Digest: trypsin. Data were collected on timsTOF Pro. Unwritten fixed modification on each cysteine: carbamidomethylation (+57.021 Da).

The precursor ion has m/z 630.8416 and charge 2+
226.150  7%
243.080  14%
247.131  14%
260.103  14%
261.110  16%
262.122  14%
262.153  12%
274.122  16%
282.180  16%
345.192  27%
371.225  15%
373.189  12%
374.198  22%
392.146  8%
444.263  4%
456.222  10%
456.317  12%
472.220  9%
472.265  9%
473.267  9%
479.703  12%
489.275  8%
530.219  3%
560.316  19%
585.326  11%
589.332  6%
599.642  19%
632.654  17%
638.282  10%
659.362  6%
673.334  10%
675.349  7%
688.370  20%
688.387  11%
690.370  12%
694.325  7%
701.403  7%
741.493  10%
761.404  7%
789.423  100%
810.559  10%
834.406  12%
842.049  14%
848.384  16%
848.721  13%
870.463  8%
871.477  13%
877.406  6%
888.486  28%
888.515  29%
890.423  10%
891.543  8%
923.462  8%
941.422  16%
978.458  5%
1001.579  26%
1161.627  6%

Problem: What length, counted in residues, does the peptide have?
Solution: Residue count: 13.

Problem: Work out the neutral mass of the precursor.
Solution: 1259.669 Da, from (m/z − 1.00728) × 2.

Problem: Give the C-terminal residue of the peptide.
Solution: Arginine [R].

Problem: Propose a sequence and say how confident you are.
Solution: VCIVTGAASGLGR
P(correct): 0.99
Next best: none found

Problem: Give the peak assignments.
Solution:
260.103  b2
345.192  a3
373.189  b3
444.263  a4
472.265  b4
489.275  y5
560.316  y6
688.370  y8
789.423  y9
870.463  y10-H2O
871.477  y10-NH3
888.486  y10
1001.579  y11
1161.627  y12

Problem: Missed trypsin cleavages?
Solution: No site was missed.